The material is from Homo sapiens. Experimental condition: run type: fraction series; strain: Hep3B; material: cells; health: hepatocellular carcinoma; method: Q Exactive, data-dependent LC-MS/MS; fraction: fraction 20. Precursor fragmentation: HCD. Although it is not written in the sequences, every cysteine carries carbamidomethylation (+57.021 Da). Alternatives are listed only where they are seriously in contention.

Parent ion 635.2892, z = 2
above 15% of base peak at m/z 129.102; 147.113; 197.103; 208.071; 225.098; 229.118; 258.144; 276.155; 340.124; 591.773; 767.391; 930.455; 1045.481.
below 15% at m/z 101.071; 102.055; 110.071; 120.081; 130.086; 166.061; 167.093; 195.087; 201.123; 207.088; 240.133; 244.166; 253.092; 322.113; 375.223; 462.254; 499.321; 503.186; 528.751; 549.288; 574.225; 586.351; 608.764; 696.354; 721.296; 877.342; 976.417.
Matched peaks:
147.113 y(1)
276.155 y(2)
375.223 y(3)
462.254 y(4)
549.288 y(5)
696.354 y(6)
767.391 y(7)
930.455 y(8)
1045.481 y(9)
591.773 y(10)++
225.098 b(2)
340.124 b(3)
503.186 b(4)
574.225 b(5)
721.296 b(6)
129.102 y(1)-H2O
130.086 y(1)-NH3
258.144 y(2)-H2O
207.088 b(2)-H2O
322.113 b(3)-H2O
877.342 b(8)-H2O
976.417 b(9)-H2O
197.103 a(2)
201.123 int VE-CO
229.118 int VE
253.092 int HD
102.055 E immonium
110.071 H immonium
120.081 F immonium
Putative peptide: SHDYAFSSVEK
Reliability: 0.99
Close rivals: none
Modifications: none | Chemical formula: C56H80N14O20 | Calculated monoisotopic mass: 1268.5673 Da | Precursor mass error: -2.7 ppm | Matched intensity: 85% | Taxon: Homo sapiens | Order not shown by the fragments: none